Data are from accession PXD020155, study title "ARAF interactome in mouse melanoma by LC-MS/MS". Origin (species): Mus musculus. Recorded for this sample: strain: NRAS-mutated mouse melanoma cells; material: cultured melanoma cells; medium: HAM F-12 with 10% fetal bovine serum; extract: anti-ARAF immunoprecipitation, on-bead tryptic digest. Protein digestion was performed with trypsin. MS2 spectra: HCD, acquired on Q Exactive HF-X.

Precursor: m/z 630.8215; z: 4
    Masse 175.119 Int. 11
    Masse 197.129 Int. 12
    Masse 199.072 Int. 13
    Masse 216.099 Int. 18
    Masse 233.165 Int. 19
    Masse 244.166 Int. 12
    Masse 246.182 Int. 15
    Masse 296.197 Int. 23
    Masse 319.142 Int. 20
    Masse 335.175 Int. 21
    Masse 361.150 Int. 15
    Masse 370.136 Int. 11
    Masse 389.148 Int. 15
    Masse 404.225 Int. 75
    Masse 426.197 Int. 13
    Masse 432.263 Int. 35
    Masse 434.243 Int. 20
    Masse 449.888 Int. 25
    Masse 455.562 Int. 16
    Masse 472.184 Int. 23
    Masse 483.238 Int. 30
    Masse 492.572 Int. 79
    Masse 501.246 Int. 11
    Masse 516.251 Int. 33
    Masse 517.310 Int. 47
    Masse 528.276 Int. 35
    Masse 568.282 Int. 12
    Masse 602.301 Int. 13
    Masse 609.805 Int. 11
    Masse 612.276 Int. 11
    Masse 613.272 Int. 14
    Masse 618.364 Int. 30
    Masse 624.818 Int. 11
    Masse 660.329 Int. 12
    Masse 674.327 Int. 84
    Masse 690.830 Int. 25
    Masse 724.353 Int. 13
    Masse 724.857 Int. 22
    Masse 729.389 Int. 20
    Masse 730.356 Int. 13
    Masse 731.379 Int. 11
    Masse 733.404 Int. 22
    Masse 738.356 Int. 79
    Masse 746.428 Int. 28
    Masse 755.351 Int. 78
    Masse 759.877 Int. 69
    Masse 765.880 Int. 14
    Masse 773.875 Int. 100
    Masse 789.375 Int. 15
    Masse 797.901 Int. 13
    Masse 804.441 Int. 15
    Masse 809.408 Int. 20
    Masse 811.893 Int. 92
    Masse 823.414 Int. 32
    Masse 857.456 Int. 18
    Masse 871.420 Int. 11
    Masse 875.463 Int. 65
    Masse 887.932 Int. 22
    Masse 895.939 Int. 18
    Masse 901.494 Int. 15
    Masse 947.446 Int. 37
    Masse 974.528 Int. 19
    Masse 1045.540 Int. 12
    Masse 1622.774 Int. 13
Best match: RELESFRHYEQAVEQSVWVK
Confidence: almost certain
Mods: none | Molecular formula: C113H170N32O34 | Calculated monoisotopic mass: 2519.2557 Da | Precursor mass error: +0.5 ppm | Backbone bonds with an ion: 10 of 19 | Protein: Tectonin beta-propeller repeat-containing protein 1 (Tecpr1, Q80VP0) | Position in protein: 597-616 | Measured neutral mass: 2519.257 Da | Residues whose order the peaks leave open: R1-E4, S5-Y9, S16-V17, V19-K20
Peak assignments:
| m/z | ion |
|---|---|
| 216.099 | int QS |
| 246.182 | y2 |
| 432.263 | y3 |
| 449.888 | b10³⁺ |
| 492.572 | b11³⁺ |
| 501.246 | int QSVW |
| 516.251 | b12³⁺ |
| 528.276 | b4 |
| 609.805 | b9²⁺ |
| 618.364 | y5 |
| 674.327 | b10²⁺ |
| 724.857 | y12-NH3²⁺ |
| 729.389 | y6-NH3 |
| 738.356 | b11²⁺ |
| 746.428 | y6 |
| 773.875 | b12²⁺ |
| 823.414 | b13²⁺ |
| 857.456 | y7-H2O |
| 875.463 | y7 |
| 887.932 | b14²⁺ |
| 974.528 | y8 |